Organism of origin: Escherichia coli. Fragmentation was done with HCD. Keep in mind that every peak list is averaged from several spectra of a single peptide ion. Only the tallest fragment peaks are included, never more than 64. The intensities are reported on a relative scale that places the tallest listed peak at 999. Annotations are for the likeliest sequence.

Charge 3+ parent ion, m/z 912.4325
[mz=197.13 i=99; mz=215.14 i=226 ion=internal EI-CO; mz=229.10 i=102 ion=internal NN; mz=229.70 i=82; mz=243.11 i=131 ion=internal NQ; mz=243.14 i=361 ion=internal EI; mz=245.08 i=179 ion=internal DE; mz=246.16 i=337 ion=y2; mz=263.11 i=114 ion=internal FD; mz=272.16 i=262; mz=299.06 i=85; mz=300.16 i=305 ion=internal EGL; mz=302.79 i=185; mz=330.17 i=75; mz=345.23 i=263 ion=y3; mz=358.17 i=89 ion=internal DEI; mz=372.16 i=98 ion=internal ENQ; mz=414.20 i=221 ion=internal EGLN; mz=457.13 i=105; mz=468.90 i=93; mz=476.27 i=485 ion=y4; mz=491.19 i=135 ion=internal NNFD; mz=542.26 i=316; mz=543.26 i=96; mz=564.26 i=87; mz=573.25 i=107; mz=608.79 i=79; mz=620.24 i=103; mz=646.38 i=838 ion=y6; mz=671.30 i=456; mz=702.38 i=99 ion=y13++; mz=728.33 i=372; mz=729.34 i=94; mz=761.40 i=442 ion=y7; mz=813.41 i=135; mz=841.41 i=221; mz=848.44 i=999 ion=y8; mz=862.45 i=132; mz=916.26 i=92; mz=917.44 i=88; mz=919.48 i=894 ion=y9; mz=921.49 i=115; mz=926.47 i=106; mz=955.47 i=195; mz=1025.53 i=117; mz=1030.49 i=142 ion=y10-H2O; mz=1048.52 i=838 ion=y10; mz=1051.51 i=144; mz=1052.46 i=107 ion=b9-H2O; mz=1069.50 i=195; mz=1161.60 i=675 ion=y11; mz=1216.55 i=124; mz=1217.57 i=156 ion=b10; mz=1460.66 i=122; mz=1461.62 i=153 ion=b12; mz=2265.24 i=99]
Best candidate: [Carboxymethyl]-IENQEGLNNFDEILEASDGIMVAR - secure, 99%
Mods: carboxymethylation on the N-terminus
Molecular formula: C115H183N31O44S
Protein: Pyruvate kinase I (pykF, P0AD61)
Position in protein: 221-244
Residues whose order the peaks leave open: I1-F10, G19-I20, A23-R24